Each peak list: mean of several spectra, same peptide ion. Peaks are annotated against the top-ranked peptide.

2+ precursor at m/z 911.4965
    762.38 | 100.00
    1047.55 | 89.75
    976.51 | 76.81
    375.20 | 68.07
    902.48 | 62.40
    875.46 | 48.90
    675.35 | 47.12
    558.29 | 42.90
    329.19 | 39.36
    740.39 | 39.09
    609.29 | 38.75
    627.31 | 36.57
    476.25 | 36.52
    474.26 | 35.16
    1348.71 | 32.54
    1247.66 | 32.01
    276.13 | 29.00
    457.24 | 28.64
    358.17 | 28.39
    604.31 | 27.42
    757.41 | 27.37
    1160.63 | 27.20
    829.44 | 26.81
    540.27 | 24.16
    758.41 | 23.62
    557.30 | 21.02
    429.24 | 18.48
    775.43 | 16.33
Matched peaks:
mz,ion
329.19,y3 +PGR
476.25,y4 +F
604.31,y5 +Q
675.35,y6 +A
762.38,y7 +S
875.46,y8 +I
976.51,y9 +T
1047.55,y10 +A
1160.63,y11 +L
1247.66,y12 +S
1348.71,y13 +T
276.13,b2 +QF
375.20,b3 +V
474.26,b4 +V
775.43,b7 +TSL
358.17,b3-NH3
457.24,b4-NH3
557.30,b5-H2O
558.29,b5-NH3
757.41,b7-H2O
758.41,b7-NH3
829.44,b8-NH3
902.48,prec-H2O²⁺
Best candidate: QFVVTSLATISAQFPGR
Confidence: 99%
Mods: none | Theoretical neutral mass: 1820.9785 Da | Intensity explained: 86% | Order not shown by the fragments: Q1-F2, P15-R17

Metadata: The sample was sourced from Zea mays. Fragmentation used: CID.